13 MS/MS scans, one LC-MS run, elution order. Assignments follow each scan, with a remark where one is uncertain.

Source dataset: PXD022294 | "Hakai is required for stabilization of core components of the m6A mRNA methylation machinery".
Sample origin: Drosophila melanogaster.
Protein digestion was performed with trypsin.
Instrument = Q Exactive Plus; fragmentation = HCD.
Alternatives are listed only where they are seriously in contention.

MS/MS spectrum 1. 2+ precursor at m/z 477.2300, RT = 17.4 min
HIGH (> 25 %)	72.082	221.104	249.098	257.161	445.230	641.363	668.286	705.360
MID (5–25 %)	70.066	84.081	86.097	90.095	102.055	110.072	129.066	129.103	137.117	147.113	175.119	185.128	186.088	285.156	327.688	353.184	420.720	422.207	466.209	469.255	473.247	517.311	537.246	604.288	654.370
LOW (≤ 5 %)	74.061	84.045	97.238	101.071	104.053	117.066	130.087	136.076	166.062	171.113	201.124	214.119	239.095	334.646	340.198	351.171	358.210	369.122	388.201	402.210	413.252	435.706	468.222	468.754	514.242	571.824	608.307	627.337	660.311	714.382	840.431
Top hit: [-17.0265]-QHPSVAGM[+15.9949]K - 0.99
Mass error: +1.9 ppm
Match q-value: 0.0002
Order taken from the database: Q1-H2, S4-V5
Assigned peaks: P immonium at 70.066 | V immonium at 72.082 | a1 at 84.045 | K-NH3 immonium at 84.081 | Q immonium at 101.071 | M immonium at 104.053 | H immonium at 110.072 | internal AG at 129.066 | y1-H2O at 129.103 | y1-NH3 at 130.087 | y1 at 147.113 | internal VA at 171.113 | a2 at 221.104 | b2 at 249.098 | y3 at 351.171 | y7^2 at 353.184 | y4-CH4SO at 358.210 | y4 at 422.207 | precursor-CH4SO^2 at 445.230 | precursor-H2O^2 at 468.222 | b5-H2O at 514.242 | y6 at 608.307 | y7-CH4SO at 641.363 | b7 at 660.311 | y7 at 705.360

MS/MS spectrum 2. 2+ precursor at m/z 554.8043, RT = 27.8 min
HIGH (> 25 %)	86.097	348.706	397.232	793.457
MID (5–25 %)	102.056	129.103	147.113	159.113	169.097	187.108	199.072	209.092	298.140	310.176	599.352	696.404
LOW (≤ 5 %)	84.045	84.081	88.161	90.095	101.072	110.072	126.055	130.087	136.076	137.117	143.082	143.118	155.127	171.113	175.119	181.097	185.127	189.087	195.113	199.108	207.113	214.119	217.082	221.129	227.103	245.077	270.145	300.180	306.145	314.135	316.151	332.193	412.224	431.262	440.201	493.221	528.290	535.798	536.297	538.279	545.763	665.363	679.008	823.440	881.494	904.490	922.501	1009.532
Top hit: VSEPPPAVGQK - 0.99
Mass error: +1.5 ppm
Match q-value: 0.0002
Order taken from the database: P6-A7, G9-Q10
Assigned peaks: E-H2O immonium at 84.045 | K-NH3 immonium at 84.081 | Q immonium at 101.072 | E immonium at 102.056 | y1-H2O at 129.103 | y1-NH3 at 130.087 | internal AV-CO at 143.118 | y1 at 147.113 | a2 at 159.113 | b2-H2O at 169.097 | internal AV at 171.113 | b2 at 187.108 | internal SE-CO at 189.087 | internal PP at 195.113 | internal SE-H2O at 199.072 | internal EP-CO at 199.108 | internal EP-H2O at 209.092 | internal SE at 217.082 | internal EP at 227.103 | b3-H2O at 298.140 | y6^2 at 300.180 | internal SEP at 314.135 | b3 at 316.151 | y3 at 332.193 | y7^2 at 348.706 | y8^2 at 397.232 | y4 at 431.262 | y6 at 599.352 | y7 at 696.404 | y8 at 793.457 | y9-H2O at 904.490 | y9 at 922.501 | y10 at 1009.532

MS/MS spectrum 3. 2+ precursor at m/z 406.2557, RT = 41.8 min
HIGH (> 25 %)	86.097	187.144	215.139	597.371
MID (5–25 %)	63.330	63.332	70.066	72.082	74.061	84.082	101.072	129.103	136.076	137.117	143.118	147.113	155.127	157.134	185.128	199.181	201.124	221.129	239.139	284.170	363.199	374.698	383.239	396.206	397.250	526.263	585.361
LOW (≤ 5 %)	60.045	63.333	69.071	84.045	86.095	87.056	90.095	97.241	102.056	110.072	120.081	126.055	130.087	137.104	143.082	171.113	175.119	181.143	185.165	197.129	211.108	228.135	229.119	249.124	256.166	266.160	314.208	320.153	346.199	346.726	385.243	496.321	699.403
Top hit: TLSIHLK - 0.70
Assigned peaks: S immonium at 60.045 | a1 at 74.061 | K-NH3 immonium at 84.082 | L/I immonium at 86.097 | H immonium at 110.072 | y1-H2O at 129.103 | y1-NH3 at 130.087 | y1 at 147.113 | a2 at 187.144 | b2-H2O at 197.129 | internal LS at 201.124 | b2 at 215.139 | internal LSI at 314.208 | y6-H2O^2 at 346.726 | y3 at 397.250 | y5 at 597.371

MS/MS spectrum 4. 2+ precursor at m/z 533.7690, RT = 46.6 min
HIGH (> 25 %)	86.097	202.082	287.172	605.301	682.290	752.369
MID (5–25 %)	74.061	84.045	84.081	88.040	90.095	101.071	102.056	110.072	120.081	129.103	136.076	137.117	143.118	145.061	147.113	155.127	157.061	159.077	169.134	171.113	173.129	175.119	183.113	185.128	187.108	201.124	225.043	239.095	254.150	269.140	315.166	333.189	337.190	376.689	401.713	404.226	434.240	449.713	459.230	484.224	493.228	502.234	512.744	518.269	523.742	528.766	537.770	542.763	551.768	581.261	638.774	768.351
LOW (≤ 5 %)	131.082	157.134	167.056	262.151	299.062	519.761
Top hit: SGGLFSNAASR - 0.99
Mass error: +2.9 ppm
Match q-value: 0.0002
Order taken from the database: S1-G2
Assigned peaks: L/I immonium at 86.097 | F immonium at 120.081 | internal AS-CO at 131.082 | internal GL-CO at 143.118 | b2 at 145.061 | internal AS at 159.077 | internal GL at 171.113 | y1 at 175.119 | b3 at 202.082 | y2 at 262.151 | a4 at 287.172 | b4 at 315.166 | y3 at 333.189 | y7^2 at 376.689 | y4 at 404.226 | y5 at 518.269 | y6 at 605.301 | y7 at 752.369

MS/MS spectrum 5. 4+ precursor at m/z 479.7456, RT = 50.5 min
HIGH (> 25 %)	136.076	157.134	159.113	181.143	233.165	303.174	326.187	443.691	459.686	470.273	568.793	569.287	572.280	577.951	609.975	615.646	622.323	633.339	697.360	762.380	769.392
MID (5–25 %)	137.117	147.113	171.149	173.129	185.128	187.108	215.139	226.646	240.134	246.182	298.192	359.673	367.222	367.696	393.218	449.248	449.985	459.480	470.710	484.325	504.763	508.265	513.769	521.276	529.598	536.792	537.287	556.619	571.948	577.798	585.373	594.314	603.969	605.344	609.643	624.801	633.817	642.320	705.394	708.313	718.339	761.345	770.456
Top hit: ALREYEQEKFTQM[+15.9949]VK - 0.99
Mass error: +1.2 ppm
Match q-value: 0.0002
Order taken from the database: R3-E4
Assigned peaks: Y immonium at 136.076 | y1 at 147.113 | a2 at 157.134 | b2 at 185.128 | y2 at 246.182 | y3 at 393.218 | y7^2 at 449.248 | b4 at 470.273 | y8-H2O^2 at 504.763 | y8^2 at 513.769 | y4 at 521.276 | y9-H2O^2 at 568.793 | y9-NH3^2 at 569.287 | y9^2 at 577.798 | y13^3 at 577.951 | a5 at 605.344 | y14^3 at 615.646 | y5 at 622.323 | b5 at 633.339 | y10^2 at 642.320 | y6-CH4SO at 705.394 | b6 at 762.380 | y6 at 769.392

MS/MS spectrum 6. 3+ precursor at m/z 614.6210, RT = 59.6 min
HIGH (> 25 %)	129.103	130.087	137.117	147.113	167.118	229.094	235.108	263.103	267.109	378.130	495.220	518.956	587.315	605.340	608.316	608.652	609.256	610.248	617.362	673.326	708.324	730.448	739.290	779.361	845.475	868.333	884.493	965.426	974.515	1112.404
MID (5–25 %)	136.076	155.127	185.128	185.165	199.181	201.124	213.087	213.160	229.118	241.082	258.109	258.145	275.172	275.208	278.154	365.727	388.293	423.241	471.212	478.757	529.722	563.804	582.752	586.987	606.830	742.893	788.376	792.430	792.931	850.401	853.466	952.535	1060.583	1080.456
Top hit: HELDDEEEDLNDLKK - 0.99
Mass error: +4.6 ppm
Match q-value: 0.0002
Order taken from the database: H1-E2, L3-D4, N11-D12
Assigned peaks: y1-H2O at 129.103 | y1-NH3 at 130.087 | y1 at 147.113 | b2 at 267.109 | y2 at 275.208 | y6^2 at 365.727 | y3 at 388.293 | y7^2 at 423.241 | y8-H2O^2 at 478.757 | b4 at 495.220 | b5 at 610.248 | y5 at 617.362 | y6 at 730.448 | b6 at 739.290 | y13^2 at 788.376 | y7 at 845.475 | b7 at 868.333 | y8 at 974.515 | b9 at 1112.404

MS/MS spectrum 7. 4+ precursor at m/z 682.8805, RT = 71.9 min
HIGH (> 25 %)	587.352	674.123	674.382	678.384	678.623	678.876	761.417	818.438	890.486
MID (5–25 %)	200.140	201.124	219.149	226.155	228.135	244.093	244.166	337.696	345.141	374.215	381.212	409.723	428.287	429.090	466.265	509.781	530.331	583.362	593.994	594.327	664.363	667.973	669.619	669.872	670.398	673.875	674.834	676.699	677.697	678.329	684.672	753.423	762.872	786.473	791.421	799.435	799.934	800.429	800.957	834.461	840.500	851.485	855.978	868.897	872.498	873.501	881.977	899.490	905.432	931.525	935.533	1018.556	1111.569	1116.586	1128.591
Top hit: QVDKPLSSTATPKPFISLGSSGGTKPK - 0.99
Mass error: +4.5 ppm
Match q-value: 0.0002
Order taken from the database: Q1-V2, D3-K4, P5-A10, P12-F15, G23-K25, P26-K27
Assigned peaks: a2 at 200.140 | internal LS at 201.124 | y2-H2O at 226.155 | b2 at 228.135 | y2 at 244.166 | y7^2 at 337.696 | y8^2 at 381.212 | y9^2 at 409.723 | y10^2 at 466.265 | y11^2 at 509.781 | y5 at 530.331 | internal PKPFI at 583.362 | y6 at 587.352 | b6-NH3 at 664.363 | internal PKPFIS at 670.398 | y7 at 674.382 | precursor-NH3^4 at 678.623 | precursor-NH3^4 iso1 at 678.876 | y23^3 at 753.423 | y8 at 761.417 | b15^2 at 799.435 | b15^2 iso1 at 799.934 | y9-H2O at 800.429 | y16^2 at 800.957 | y9 at 818.438 | y25^3 at 834.461 | y17^2 at 851.485 | b16^2 at 855.978 | b17-H2O^2 at 890.486 | b17^2 at 899.490 | y10 at 931.525 | y11 at 1018.556 | b11-NH3 at 1111.569 | b11 at 1128.591

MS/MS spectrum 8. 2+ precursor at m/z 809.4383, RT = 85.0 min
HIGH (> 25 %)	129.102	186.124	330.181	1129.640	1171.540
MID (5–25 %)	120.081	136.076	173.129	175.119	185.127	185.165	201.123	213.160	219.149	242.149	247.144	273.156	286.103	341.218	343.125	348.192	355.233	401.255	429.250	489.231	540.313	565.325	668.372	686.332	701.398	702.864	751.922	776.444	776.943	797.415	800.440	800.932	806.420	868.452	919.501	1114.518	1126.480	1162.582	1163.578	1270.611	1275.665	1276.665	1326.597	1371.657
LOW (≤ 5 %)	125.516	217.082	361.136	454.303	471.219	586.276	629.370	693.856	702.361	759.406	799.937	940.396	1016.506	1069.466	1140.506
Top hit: DTSGKPLIQMSLATR - 0.99
Mass error: +4.0 ppm
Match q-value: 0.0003
Order taken from the database: S3-G4, P6-L7, Q9-T14
Assigned peaks: y1 at 175.119 | b2 at 217.082 | internal SGK at 273.156 | b3-H2O at 286.103 | y3-NH3 at 330.181 | b4-H2O at 343.125 | internal LIQ at 355.233 | b4 at 361.136 | b5-H2O at 471.219 | b5 at 489.231 | y10^2 at 565.325 | y11^2 at 629.370 | y13^2 at 701.398 | y14^2 at 751.922 | y7 at 806.420 | y8 at 919.501 | y10 at 1129.640

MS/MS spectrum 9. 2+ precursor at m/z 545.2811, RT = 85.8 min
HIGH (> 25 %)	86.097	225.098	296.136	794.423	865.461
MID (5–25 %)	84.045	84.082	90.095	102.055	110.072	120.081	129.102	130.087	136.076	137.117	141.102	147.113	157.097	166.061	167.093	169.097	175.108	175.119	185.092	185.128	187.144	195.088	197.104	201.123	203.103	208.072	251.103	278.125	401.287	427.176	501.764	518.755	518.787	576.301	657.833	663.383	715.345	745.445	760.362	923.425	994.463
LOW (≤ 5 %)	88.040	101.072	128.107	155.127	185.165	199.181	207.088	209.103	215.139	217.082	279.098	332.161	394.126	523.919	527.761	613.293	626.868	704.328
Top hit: SHAMFDLLR - 0.99
Mass error: +3.6 ppm
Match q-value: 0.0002
Order taken from the database: F5-D6
Assigned peaks: L/I immonium at 86.097 | D immonium at 88.040 | H immonium at 110.072 | F immonium at 120.081 | y1 at 175.119 | a2 at 197.104 | b2-H2O at 207.088 | internal HA at 209.103 | b2 at 225.098 | b3-H2O at 278.125 | b3 at 296.136 | y3 at 401.287 | b4 at 427.176 | y8^2 at 501.764 | y5 at 663.383 | y6 at 794.423 | y7 at 865.461

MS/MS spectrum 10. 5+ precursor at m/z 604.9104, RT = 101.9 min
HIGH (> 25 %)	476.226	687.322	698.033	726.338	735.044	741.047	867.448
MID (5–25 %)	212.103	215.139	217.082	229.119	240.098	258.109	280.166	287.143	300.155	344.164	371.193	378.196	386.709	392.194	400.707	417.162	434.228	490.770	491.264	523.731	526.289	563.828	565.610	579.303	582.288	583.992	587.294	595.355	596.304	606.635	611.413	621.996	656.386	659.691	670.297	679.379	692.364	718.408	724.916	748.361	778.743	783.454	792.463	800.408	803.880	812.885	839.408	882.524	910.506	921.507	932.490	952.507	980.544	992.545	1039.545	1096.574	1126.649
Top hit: GRDFPNIEDLDNWHGKPLGDKAAEVVK - 0.90
Mass error: +0.1 ppm
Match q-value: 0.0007
Order taken from the database: G1-F4, D11-W13, G15-K16, P17-K27
Assigned peaks: internal PN at 212.103 | internal DL at 229.119 | b5^2 at 287.143 | internal AEV at 300.155 | b6^2 at 344.164 | internal AAEV at 371.193 | b7-NH3^2 at 392.194 | b7^2 at 400.707 | b4 at 476.226 | y11^2 at 563.828 | y17^3 at 621.996 | y13^2 at 656.386 | y18^3 at 659.691 | b6-NH3 at 670.297 | b6 at 687.322 | y19^3 at 698.033 | y14^2 at 724.916 | y20^3 at 741.047 | y21^3 at 778.743 | b7 at 800.408 | y17^2 at 932.490 | y11 at 1126.649

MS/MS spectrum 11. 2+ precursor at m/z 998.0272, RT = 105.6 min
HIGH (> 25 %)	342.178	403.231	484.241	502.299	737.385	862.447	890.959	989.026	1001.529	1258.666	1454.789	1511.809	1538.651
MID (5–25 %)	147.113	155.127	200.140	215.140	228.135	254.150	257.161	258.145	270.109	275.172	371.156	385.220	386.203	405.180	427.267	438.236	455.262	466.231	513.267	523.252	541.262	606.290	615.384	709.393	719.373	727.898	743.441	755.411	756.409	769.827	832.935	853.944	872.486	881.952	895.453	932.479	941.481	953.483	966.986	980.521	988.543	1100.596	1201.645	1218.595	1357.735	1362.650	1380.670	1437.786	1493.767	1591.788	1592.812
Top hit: LTGPDGPVGTVEEQIVQQK - 0.99
Mass error: +3.9 ppm
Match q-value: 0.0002
Order taken from the database: P4-D5
Assigned peaks: y1 at 147.113 | internal VQ-CO at 200.140 | b2 at 215.140 | internal VQ at 228.135 | b3-H2O at 254.150 | y2-H2O at 257.161 | y2-NH3 at 258.145 | internal GPD at 270.109 | y2 at 275.172 | internal TGPD at 371.156 | y3-H2O at 385.220 | y3-NH3 at 386.203 | y3 at 403.231 | b5-H2O at 466.231 | b5 at 484.241 | y4 at 502.299 | a6 at 513.267 | b6-H2O at 523.252 | b6 at 541.262 | y5 at 615.384 | a8 at 709.393 | b8-H2O at 719.373 | y13^2 at 727.898 | b8 at 737.385 | y6 at 743.441 | y14^2 at 756.409 | y16^2 at 862.447 | y7 at 872.486 | y17-H2O^2 at 881.952 | y17^2 at 890.959 | b10 at 895.453 | y18-H2O^2 at 932.479 | y18^2 at 941.481 | precursor-H2O^2 at 989.026 | y8 at 1001.529 | y9 at 1100.596 | y10 at 1201.645 | y11 at 1258.666 | y12 at 1357.735 | b14-H2O at 1362.650 | b14 at 1380.670 | y13 at 1454.789 | y14 at 1511.809 | b16 at 1592.812

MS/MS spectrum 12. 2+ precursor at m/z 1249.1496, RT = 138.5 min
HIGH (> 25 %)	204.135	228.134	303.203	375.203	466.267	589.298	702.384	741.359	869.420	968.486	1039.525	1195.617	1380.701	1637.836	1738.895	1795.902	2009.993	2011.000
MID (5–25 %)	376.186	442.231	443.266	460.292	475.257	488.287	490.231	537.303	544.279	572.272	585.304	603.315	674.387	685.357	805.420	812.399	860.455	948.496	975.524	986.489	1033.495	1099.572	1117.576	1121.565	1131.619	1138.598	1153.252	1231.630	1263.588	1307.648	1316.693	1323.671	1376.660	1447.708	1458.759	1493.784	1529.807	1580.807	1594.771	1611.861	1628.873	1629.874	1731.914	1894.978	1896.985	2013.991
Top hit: LNFIDVGTGSLGQGVAVGAGM[+15.9949]AYVGK - 0.99
Mass error: +6.6 ppm
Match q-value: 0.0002
Order taken from the database: L1-N2, G20-M21, G25-K26
Assigned peaks: y2 at 204.135 | b2 at 228.134 | y3 at 303.203 | b3 at 375.203 | internal FID at 376.186 | a4 at 460.292 | y4 at 466.267 | internal FIDV at 475.257 | b4 at 488.287 | internal NFID at 490.231 | y5 at 537.303 | b5-H2O at 585.304 | b5 at 603.315 | a6 at 674.387 | b6-NH3 at 685.357 | b6 at 702.384 | y7 at 741.359 | y9-CH4SO at 805.420 | y8 at 812.399 | b8 at 860.455 | y9 at 869.420 | y10 at 968.486 | y11-CH4SO at 975.524 | b10-H2O at 986.489 | y11 at 1039.525 | b11-H2O at 1099.572 | y12-NH3 at 1121.565 | y13-CH4SO at 1131.619 | y12 at 1138.598 | y13 at 1195.617 | y15-CH4SO at 1316.693 | y14 at 1323.671 | y15 at 1380.701 | b15 at 1458.759 | y16 at 1493.784 | b16 at 1529.807 | y17 at 1580.807 | b17 at 1628.873 | b17 iso1 at 1629.874 | y18 at 1637.836 | y20-CH4SO at 1731.914 | y19 at 1738.895 | y20 at 1795.902 | y21 at 1894.978 | b21-CH4SO at 1896.985 | y22 at 2009.993 | y22 iso1 at 2011.000 | b22-H2O at 2013.991

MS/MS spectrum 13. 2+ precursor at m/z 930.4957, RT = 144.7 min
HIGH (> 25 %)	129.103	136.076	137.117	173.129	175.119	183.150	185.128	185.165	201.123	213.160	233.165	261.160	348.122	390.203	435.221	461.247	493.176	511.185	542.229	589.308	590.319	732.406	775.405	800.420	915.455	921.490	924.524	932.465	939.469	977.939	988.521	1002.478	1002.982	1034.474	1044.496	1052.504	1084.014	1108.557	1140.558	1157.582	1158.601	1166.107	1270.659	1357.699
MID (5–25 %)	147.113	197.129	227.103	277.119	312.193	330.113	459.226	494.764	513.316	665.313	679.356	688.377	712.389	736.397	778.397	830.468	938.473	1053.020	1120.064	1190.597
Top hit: LFELSLIEHLTESGSGK - 0.99
Mass error: +4.9 ppm
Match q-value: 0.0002
Order taken from the database: L1-F2, T11-E12, S13-G16
Assigned peaks: y1-H2O at 129.103 | y1 at 147.113 | a2 at 233.165 | b2 at 261.160 | b3 at 390.203 | y5 at 435.221 | b5 at 590.319 | y7 at 665.313 | y13^2 at 679.356 | y8 at 778.397 | y15^2 at 800.420 | y9 at 915.455 | precursor-H2O^2 at 921.490 | y10 at 1044.496 | y11-NH3 at 1140.558 | y11 at 1157.582 | y12 at 1270.659 | y13 at 1357.699